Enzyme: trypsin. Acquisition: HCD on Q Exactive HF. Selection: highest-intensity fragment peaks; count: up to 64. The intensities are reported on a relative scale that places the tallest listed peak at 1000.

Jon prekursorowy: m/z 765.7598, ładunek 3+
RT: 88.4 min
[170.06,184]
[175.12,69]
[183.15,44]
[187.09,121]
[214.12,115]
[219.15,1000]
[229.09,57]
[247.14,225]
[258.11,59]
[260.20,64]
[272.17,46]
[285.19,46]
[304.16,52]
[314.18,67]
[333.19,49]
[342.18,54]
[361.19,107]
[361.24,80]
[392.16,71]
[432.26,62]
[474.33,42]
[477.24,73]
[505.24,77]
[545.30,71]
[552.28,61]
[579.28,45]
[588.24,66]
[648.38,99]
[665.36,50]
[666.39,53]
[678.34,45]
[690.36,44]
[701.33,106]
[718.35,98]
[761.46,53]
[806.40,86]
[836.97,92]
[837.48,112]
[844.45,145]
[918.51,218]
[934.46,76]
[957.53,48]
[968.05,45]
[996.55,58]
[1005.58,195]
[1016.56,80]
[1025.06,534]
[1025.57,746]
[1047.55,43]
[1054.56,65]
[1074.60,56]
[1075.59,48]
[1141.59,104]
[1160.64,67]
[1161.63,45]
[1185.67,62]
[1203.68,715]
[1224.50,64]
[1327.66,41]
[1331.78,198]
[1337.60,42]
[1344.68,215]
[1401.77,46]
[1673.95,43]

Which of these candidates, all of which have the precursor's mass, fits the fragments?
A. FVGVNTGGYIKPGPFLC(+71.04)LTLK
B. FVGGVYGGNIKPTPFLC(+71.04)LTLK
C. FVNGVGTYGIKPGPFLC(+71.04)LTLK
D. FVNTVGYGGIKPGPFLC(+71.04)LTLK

B
The number of matched b and y ions is 11 for A, 18 for B, 11 for C and 11 for D.

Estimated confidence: probable, 90%
Assignments:
214.12 → int(VGG)
219.15 → a2
229.09 → int(GGN)
247.14 → b2
260.20 → y2
304.16 → b3
333.19 → a4
342.18 → int(GGNI)
361.19 → b4
361.24 → y3
392.16 → int(YGGN)
474.33 → y4
545.30 → y9-17^2
648.38 → y5
666.39 → y11^2
761.46 → y6
836.97 → y15^2
837.48 → y15^2 iso1
918.51 → y16^2
968.05 → y17^2
996.55 → y18^2
1005.58 → y8
1016.56 → y19-17^2
1025.06 → y19^2
1025.57 → y19^2 iso1
1074.60 → y20^2
1185.67 → y10-18
1203.68 → y10
1331.78 → y11